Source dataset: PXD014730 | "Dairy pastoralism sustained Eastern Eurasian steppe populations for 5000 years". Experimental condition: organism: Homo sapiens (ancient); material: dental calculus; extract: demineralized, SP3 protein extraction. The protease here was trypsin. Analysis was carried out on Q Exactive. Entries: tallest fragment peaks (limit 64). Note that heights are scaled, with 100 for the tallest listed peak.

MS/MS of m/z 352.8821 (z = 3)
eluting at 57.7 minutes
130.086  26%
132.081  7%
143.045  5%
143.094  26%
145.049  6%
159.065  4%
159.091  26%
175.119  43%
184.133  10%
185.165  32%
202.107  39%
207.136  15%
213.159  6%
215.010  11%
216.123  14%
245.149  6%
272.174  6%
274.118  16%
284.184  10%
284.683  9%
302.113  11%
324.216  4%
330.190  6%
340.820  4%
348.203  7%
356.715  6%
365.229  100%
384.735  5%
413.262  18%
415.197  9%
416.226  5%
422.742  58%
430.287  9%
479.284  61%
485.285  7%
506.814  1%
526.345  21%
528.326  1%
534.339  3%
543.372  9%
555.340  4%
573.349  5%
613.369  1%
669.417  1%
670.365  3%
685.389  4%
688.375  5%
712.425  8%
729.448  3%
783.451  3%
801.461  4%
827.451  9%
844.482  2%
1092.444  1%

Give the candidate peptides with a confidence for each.
- VLDWIVRR (prob. 99%)

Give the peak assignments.
159.091 [imm. W]; 175.119 [y1]; 185.165 [a2]; 207.136 [y3-NH3++]; 213.159 [b2]; 274.118 [internal-DW-CO]; 302.113 [internal-DW]; 356.715 [y5-NH3++]; 365.229 [y5++]; 413.262 [y3-NH3]; 415.197 [internal-LDW]; 422.742 [y6++]; 430.287 [y3]; 479.284 [y7++]; 526.345 [y4-NH3]; 543.372 [y4]; 555.340 [internal-WIVR]; 712.425 [y5-NH3]; 729.448 [y5]; 827.451 [y6-NH3]; 844.482 [y6]

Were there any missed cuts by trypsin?
The number of missed sites is 1: after R7.

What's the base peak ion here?
The m/z 365.229 peak is y5++, meaning the last 5 residues (WIVRR), charge 2+.

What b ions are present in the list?
b2.

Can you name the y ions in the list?
y1, y3, y4, y5, y6 and y7.